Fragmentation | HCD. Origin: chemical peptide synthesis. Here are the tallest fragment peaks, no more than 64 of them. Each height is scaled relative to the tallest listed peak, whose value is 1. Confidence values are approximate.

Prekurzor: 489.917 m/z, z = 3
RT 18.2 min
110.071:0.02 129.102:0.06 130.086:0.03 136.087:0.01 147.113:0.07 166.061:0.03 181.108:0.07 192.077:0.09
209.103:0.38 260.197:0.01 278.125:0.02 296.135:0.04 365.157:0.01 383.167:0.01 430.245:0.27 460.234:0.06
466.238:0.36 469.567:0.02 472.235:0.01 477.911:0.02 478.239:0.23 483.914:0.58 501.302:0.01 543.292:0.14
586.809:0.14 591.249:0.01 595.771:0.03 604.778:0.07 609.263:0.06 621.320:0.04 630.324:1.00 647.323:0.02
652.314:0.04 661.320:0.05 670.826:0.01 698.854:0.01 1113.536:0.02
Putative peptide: AHSSPEMRAPGSLK [0.99]
PTMs: none
Calculated monoisotopic mass: 1466.7300 Da
Intensity explained: 88%
Measured neutral mass: 1466.729 Da
Residues whose order the peaks leave open: P5-E6, M7-A9, P10-S12
What each peak is: {"y(1)": 147.113, "y(2)": 260.197, "y(5)": 501.302, "y(8) 2+": 430.245, "y(10) 2+": 543.292, "y(11) 2+": 586.809, "y(12) 2+": 630.324, "y(13) 2+": 698.854, "y(13) 3+": 466.238, "b(2)": 209.103, "b(3)": 296.135, "b(4)": 383.167, "b(6)": 609.263, "b(12) 2+": 604.778, "b(13) 2+": 661.320, "y(1)-H2O": 129.102, "y(1)-NH3": 130.086, "y(12)-H2O 2+": 621.320, "b(3)-H2O": 278.125, "b(4)-H2O": 365.157, "b(6)-H2O": 591.249, "b(12)-H2O 2+": 595.771, "b(13)-H2O 2+": 652.314, "a(2)": 181.108, "precursor-H2O 3+": 483.914, "immonium H": 110.071}